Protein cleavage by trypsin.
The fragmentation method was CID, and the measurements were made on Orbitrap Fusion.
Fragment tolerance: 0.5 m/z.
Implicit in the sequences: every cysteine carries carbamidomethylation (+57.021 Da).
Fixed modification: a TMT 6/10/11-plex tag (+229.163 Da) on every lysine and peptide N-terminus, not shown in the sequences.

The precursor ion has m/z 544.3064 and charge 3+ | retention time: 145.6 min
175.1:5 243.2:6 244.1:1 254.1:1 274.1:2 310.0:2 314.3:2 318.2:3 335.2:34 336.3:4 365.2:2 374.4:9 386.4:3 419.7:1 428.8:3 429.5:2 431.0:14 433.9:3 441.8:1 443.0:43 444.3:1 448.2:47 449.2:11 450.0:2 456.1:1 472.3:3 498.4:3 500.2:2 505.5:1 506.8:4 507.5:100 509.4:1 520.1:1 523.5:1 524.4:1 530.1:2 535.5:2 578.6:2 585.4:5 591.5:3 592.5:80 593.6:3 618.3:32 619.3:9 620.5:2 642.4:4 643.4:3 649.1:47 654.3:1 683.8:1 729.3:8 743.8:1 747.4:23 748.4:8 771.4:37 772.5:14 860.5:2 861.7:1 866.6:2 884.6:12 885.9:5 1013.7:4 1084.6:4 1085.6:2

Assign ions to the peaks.
175.1 -> y1; 335.2 -> y2; 448.2 -> y3; 618.3 -> y5; 747.4 -> y6; 374.4 -> y6++; 431.0 -> y7++; 472.3 -> b2; 585.4 -> b3; 642.4 -> b4; 771.4 -> b5; 884.6 -> b6; 443.0 -> b6++; 507.5 -> b7++; 1084.6 -> b8; 592.5 -> b9++; 649.1 -> b10++; 318.2 -> y2-NH3; 433.9 -> b6-H2O++; 498.4 -> b7-H2O++; 449.2 -> y3 M+1; 619.3 -> y5 M+1; 748.4 -> y6 M+1; 772.5 -> b5 M+1; 1085.6 -> b8 M+1

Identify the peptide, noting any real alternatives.
IELGEIEAVLCR (secure, 99%)